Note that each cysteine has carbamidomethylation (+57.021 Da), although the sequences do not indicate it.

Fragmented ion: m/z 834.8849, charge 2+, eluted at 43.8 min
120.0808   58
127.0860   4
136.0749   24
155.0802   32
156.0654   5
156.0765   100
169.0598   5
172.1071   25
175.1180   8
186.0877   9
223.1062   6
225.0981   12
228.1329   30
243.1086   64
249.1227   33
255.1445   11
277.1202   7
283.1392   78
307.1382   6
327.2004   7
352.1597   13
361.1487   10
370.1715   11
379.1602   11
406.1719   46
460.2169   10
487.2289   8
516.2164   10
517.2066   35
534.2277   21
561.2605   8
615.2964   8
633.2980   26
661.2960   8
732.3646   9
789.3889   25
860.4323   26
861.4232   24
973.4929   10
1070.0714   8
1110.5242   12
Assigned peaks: y1+ +H (156.08), y2+ +S (243.11), y3+ +Y (406.17), y4+ +Q (534.23), y5+ +V (633.30), y6+ +V (732.36), y7+ +G (789.39), y8+ +A (860.43), y10+ +SY (1110.52), b2+ +FE (277.12), y2-H2O+ (225.10), y4-H2O+ (516.22), y4-NH3+ (517.21), y5-H2O+ (615.30), a2+ (249.12), PG-CO internal (127.09), PG internal (155.08), GQ internal (186.09), VQ internal (228.13), PGQ internal (283.14), VVQ internal (327.20), QSY-H2O internal (361.15), PGQS internal (370.17), QSY internal (379.16), immonium F (120.08), immonium Y (136.07)
Candidates, best first:
1. FEPGQSYAGVVQYSH 0.99
Modifications: none
Theoretical neutral mass: 1667.7580 Da
Mass error: -1.6 ppm
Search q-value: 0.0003
Protein: Collagen alpha-1(VI) chain (COL6A1, P12109)
Residues: 653-667
Taxon: Homo sapiens
Termini: one end was not made by the enzyme

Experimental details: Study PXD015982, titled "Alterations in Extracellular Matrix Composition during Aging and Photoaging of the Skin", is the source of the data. The origin of the sample is Homo sapiens. Digested with trypsin. MS/MS acquired on LTQ Orbitrap Velos.